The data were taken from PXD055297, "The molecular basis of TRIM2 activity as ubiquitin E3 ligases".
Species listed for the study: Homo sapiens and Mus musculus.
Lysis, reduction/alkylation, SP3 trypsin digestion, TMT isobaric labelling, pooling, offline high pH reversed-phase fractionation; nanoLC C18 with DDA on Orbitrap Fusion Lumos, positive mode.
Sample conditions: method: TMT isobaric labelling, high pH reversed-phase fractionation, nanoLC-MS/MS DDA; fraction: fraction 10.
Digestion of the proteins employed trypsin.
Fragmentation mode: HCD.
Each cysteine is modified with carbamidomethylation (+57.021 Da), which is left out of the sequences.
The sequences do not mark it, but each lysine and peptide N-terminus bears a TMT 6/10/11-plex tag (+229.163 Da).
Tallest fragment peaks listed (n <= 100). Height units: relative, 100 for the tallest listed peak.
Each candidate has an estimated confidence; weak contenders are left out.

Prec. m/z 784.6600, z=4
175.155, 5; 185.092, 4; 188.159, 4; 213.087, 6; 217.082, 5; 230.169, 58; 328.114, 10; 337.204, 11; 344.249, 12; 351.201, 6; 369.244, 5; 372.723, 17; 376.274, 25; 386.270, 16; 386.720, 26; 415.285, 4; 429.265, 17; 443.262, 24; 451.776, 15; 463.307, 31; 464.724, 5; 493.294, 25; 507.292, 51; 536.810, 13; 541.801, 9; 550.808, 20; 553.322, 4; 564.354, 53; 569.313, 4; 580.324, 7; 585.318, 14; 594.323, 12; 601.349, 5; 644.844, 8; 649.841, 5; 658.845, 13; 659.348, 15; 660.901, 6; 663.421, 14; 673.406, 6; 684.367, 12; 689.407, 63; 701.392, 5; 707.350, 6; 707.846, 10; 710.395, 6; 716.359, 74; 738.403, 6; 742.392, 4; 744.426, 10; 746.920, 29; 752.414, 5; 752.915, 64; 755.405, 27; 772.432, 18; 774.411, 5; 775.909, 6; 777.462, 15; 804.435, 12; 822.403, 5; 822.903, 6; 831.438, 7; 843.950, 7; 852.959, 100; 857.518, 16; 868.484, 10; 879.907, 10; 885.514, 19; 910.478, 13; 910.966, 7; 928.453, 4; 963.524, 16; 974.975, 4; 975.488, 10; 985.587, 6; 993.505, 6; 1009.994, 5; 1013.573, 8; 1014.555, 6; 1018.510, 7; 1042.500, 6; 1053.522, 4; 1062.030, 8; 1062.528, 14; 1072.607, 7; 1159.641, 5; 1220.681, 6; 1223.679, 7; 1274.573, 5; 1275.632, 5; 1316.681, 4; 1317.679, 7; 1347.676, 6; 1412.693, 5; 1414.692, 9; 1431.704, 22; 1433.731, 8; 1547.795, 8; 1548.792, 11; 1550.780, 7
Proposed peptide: RPSMALQSSEDPDDGKGENVTSK, 99%
Mods: only the fixed ones
Monoisotopic mass: 3134.6122 Da
Precursor error: -0.4 ppm
Explained intensity: 72%
Bonds covered: 19 of 22
Protein: PR domain zinc finger protein 2 (Prdm2, A2A7B5)
Protein's organism: Mus musculus
Residues the ladder does not order: P2-M4, G17-E18
Annotated peaks: 376.274 = y1; 463.307 = y2; 564.354 = y3; 663.421 = y4; 777.462 = y5; 963.524 = y7; 660.901 = y8++; 689.407 = y9++; 746.920 = y10++; 804.435 = y11++; 852.959 = y12++; 910.478 = y13++; 1018.510 = y15++; 1062.030 = y16++; 386.270 = b1; 701.392 = b4; 351.201 = b4++; 772.432 = b5; 386.720 = b5++; 885.514 = b6; 443.262 = b6++; 1013.573 = b7; 507.292 = b7++; 550.808 = b8++; 594.323 = b9++; 1316.681 = b10; 658.845 = b10++; 1431.704 = b11; 716.359 = b11++; 822.403 = b13++; 879.907 = b14++; 738.403 = y10-NH3++; 843.950 = y12-H2O++; 1009.994 = y15-NH3++; 1053.522 = y16-NH3++; 553.322 = b3-NH3; 684.367 = b4-NH3; 755.405 = b5-NH3; 868.484 = b6-NH3; 541.801 = b8-H2O++; 585.318 = b9-H2O++; 649.841 = b10-H2O++; 1414.692 = b11-NH3; 707.350 = b11-H2O++; 707.846 = b11-NH3++; 857.518 = a6; 185.092 = internal PS; 213.087 = internal DP; 217.082 = internal SE; 328.114 = internal DPD; 415.285 = internal GK; 601.349 = internal GKGE; 742.392 = internal PDDGK; 230.169 = tag ion; 659.348 = b10++ isotope; 822.903 = b13++ isotope; 1062.528 = y16++ isotope; 1317.679 = b10 isotope